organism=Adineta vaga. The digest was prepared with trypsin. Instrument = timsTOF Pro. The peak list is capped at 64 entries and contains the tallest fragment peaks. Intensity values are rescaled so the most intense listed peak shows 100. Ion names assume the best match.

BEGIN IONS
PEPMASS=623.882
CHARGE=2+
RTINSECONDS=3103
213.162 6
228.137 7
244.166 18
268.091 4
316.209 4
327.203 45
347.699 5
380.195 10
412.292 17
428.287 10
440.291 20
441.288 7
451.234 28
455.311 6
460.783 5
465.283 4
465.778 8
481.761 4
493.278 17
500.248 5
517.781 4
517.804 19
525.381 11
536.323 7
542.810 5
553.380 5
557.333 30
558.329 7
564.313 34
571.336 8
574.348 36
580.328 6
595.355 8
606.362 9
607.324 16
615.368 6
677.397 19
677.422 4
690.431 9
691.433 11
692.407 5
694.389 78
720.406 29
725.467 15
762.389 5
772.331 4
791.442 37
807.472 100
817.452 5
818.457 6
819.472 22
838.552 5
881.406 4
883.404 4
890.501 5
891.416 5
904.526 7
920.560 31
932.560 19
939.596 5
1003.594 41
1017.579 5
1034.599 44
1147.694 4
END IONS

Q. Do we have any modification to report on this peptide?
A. Yes: deamidation on Q7.

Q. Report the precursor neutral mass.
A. It comes to 1245.749 Da, via (m/z − 1.00728) × 2.

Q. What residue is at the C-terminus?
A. Lysine, K.

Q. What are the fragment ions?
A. 244.166 (y2), 428.287 (y4), 557.333 (y5), 694.389 (y6), 347.699 (y6^2), 807.472 (y7), 440.291 (b4), 553.380 (b5), 690.431 (b6), 819.472 (b7), 932.560 (b8), 1003.594 (b9), 412.292 (a4), 525.381 (a5), 615.368 (precursor-NH3^2), 327.203 (internal LNV), 380.195 (internal IHQ[Deamidated]), 451.234 (internal HQ[Deamidated]LA), 493.278 (internal IHQ[Deamidated]L)

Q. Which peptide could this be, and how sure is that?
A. LLNVIHQ[Deamidated]LAPK, probability 99%

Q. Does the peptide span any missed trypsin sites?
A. The peptide contains none.

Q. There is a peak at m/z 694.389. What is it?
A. m/z 694.389 corresponds to y6, i.e. the last 6 residues (HQLAPK), charge 1+.

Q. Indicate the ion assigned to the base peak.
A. m/z 807.472 is identified as y7, representing the last 7 residues (IHQLAPK), charge 1+.